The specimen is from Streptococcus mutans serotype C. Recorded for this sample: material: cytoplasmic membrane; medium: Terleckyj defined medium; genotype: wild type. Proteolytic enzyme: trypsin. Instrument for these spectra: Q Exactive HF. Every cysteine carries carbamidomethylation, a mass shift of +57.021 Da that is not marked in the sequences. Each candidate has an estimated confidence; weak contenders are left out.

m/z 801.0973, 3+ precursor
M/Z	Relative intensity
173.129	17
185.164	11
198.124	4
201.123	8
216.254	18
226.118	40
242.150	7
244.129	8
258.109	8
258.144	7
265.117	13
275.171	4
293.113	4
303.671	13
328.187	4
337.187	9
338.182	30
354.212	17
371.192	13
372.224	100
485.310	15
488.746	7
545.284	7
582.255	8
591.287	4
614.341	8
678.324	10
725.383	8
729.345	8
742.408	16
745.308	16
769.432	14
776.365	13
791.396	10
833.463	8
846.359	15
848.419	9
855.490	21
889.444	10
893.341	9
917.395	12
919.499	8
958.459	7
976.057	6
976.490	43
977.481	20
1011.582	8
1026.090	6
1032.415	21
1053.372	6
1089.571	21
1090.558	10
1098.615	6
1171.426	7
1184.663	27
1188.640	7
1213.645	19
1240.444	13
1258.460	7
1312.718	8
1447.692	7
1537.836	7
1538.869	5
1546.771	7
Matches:
  SLPHDQLGQLVDSGVIQEIPQK | 99%
Precursor mass error: +2.2 ppm; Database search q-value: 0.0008; Protein's organism: Streptococcus mutans; Observed mass: 2400.270 Da; Cleavage: one end was not made by the enzyme
Marked peaks: 372.224 [y(3)]; 976.490 [b(9)]; 226.118 [PQ internal]; 855.490 [y(7)]; 1089.571 [b(10)]; 1213.645 [y(11)]; 354.212 [y(3)-18]; 173.129 [a(2)]; 742.408 [y(6)]; 485.310 [y(4)]; 371.192 [IQE internal]; 791.396 [b(7)]; 678.324 [b(6)]; 848.419 [b(8)]; 1011.582 [y(9)]; 201.123 [b(2)]; 258.109 [QE internal]; 725.383 [y(6)-17]; 244.129 [SGV internal]; 614.341 [y(5)]; 1312.718 [y(12)]; 242.150 [QL internal]; 1447.692 [b(14)]; 958.459 [b(9)-18]; 545.284 [b(10)^2]; 1546.771 [b(15)]; 258.144 [y(2)-17]; 488.746 [b(9)^2]; 1188.640 [b(11)]; 1098.615 [y(10)]; 198.124 [PQ-28 internal]; 591.287 [PHDQL internal]; 328.187 [LVD internal]; 275.171 [y(2)]